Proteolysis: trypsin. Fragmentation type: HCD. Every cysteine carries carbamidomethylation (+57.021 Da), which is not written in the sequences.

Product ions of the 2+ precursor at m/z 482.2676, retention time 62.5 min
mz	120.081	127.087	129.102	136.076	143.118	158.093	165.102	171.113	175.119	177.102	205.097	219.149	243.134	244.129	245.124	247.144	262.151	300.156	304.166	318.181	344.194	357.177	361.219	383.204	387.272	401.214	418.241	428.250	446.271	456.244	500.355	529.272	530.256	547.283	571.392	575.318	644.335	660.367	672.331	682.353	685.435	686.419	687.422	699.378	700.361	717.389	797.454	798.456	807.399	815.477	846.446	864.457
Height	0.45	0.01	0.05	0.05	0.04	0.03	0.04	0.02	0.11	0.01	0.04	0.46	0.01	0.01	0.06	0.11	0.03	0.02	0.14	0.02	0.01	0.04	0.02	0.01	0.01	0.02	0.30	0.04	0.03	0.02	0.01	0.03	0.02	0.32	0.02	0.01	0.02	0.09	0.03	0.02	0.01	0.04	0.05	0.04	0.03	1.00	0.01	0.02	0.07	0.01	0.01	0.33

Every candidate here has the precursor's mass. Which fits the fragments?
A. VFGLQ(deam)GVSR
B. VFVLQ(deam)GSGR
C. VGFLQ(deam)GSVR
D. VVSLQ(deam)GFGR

The answer is A, VFGLQ(deam)GVSR. b and y ions with a match: 10 for A, 4 for B, 7 for C and 3 for D.

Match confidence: near certain
What each peak is: 175.119: y1 | 262.151: y2 | 361.219: y3 | 418.241: y4 | 547.283: y5 | 660.367: y6 | 717.389: y7 | 864.457: y8 | 247.144: b2 | 304.166: b3 | 158.093: y1-NH3 | 245.124: y2-NH3 | 344.194: y3-NH3 | 401.214: y4-NH3 | 530.256: y5-NH3 | 699.378: y7-H2O | 700.361: y7-NH3 | 846.446: y8-H2O | 219.149: a2 | 143.118: internal GL-CO | 171.113: internal GL | 177.102: internal FG-CO | 205.097: internal FG | 243.134: internal LQ(deam) | 244.129: internal GVS | 300.156: internal GLQ(deam) | 318.181: internal FGL | 357.177: internal GLQ(deam)G | 120.081: imm. F